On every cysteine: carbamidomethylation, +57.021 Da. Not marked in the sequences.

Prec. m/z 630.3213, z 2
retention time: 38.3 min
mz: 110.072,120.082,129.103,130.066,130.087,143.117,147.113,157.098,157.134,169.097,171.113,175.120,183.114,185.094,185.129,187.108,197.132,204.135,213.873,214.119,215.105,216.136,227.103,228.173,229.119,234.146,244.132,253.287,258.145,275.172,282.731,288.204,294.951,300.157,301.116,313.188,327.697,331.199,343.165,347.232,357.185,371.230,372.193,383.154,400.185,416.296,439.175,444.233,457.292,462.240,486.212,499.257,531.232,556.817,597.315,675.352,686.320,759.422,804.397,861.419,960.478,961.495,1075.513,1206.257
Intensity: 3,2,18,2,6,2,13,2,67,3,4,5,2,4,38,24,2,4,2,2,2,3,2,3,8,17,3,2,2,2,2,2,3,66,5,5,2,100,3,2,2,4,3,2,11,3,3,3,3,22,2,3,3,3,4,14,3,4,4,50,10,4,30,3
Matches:
#1 ALDVGENVMPSK (99%)
Calculated monoisotopic mass: 1258.6227 Da
Source protein: Alpha-1,3-mannosyl-glycoprotein 4-beta-N-acetylglucosaminyltransferase C (MGAT4C, Q9UBM8)
Position in protein: 410-421
Protein's organism: Homo sapiens
Matched peaks: {"147.113": "y(1)", "234.146": "y(2)", "331.199": "y(3)", "462.240": "y(4)", "675.352": "y(6)", "804.397": "y(7)", "861.419": "y(8)", "960.478": "y(9)", "1075.513": "y(10)", "185.129": "b(2)", "300.157": "b(3)", "129.103": "y(1)-18", "130.087": "y(1)-17", "216.136": "y(2)-18", "313.188": "y(3)-18", "444.233": "y(4)-18", "157.134": "a(2)", "157.098": "VG internal", "185.094": "PS internal", "187.108": "DV-28 internal", "214.119": "NV internal", "215.105": "DV internal", "229.119": "LD internal", "301.116": "GEN internal", "343.165": "ENV internal", "400.185": "VGEN internal"}

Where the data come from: The sample was prepared from Homo sapiens. Peptides were fragmented with HCD.